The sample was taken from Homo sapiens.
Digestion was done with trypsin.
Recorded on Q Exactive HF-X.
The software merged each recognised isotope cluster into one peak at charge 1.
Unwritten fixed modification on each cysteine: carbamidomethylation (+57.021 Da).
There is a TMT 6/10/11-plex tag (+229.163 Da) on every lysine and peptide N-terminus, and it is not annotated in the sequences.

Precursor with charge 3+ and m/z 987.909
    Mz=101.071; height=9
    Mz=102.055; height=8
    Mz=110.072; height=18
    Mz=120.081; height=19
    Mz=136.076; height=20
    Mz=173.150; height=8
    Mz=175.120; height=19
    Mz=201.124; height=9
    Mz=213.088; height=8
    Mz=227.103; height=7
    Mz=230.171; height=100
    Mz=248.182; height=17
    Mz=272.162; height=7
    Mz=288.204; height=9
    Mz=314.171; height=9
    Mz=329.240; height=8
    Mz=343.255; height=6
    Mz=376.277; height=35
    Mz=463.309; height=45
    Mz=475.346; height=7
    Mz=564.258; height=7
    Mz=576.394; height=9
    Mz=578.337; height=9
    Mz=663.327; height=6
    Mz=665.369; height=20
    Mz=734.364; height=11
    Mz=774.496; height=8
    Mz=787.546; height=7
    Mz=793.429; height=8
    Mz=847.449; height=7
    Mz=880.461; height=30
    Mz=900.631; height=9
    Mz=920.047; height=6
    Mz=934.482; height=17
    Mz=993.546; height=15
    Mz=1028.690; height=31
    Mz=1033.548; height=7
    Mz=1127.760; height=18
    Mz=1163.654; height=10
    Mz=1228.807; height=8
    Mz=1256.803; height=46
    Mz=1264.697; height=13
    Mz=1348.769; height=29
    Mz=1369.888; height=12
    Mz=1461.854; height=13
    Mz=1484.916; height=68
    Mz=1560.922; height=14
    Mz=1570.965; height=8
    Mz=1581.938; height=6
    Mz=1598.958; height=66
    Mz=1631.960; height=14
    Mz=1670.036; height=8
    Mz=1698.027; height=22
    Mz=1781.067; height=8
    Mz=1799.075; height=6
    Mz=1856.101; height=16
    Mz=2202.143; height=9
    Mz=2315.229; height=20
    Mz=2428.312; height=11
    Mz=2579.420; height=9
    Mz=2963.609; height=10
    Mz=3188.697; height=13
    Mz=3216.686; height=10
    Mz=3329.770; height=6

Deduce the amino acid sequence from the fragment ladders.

Neutral mass 2960.705 Da (precursor m/z 987.909, 3+).

Stepping through the y ions from the C-terminus, beginning from water plus a proton (19.018):
y1 376.277: +357.259 = K(+229.16)
y2 463.309: +87.032 = S
y3 578.337: +115.028 = D
y4 665.369: +87.032 = S
y5 793.429: +128.060 = Q
y6 880.461: +87.032 = S
y7 993.546: +113.085 = L/I
y9 1163.654: +170.108 = a gap, perhaps A + V, or G + L/I
y10 1264.697: +101.043 = T
Last y -> MH+ (whole peptide): 1697.02 = an unread stretch

The b ladder begins at 1.007 (a proton) and is read from the N-terminus:
b1 329.240: +328.233 = V with the terminal +229.16
b3 787.546: +458.306 = a gap, perhaps K(+229.16) + T
b4 900.631: +113.085 = L/I
b5 1028.690: +128.059 = Q
b6 1127.760: +99.070 = V
b7 1256.803: +129.043 = E
b8 1369.888: +113.085 = L/I
b9 1484.916: +115.028 = D
b10 1598.958: +114.042 = N
b11 1698.027: +99.069 = V
b12 1799.075: +101.048 = T
b13 1856.101: +57.026 = G

Given the precursor mass, the b ion at 1856.101 and the y ion at 993.546 break bonds that are 113.07 apart: L/I

These steps get as far as V(458.306 Da)LQVELDNVTGLLSQSDSK, leaving the gaps open. L = Leu or Ile.

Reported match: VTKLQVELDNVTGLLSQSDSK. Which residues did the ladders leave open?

The gap of 458.306 is TK(tmt), calculated 458.306.
Its calculated mass is 2960.700 Da, and the precursor gives 2960.705.

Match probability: 99%
Annotation: 101.071 immonium Q; 102.055 immonium E; 201.124 int VT; 230.171 cleaved tag; 272.162 int TGL; 329.240 b1+; 376.277 y1+; 463.309 y2+; 578.337 y3+; 665.369 y4+; 787.546 b3+; 793.429 y5+; 880.461 y6+; 900.631 b4+; 920.047 b13-NH3++; 993.546 y7+; 1028.690 b5+; 1127.760 b6+; 1163.654 y9+; 1228.807 a7+; 1256.803 b7+; 1264.697 y10+; 1369.888 b8+; 1484.916 b9+; 1570.965 a10+; 1581.938 b10-NH3+; 1598.958 b10+; 1670.036 a11+; 1698.027 b11+; 1781.067 b12-H2O+; 1799.075 b12+; 1856.101 b13+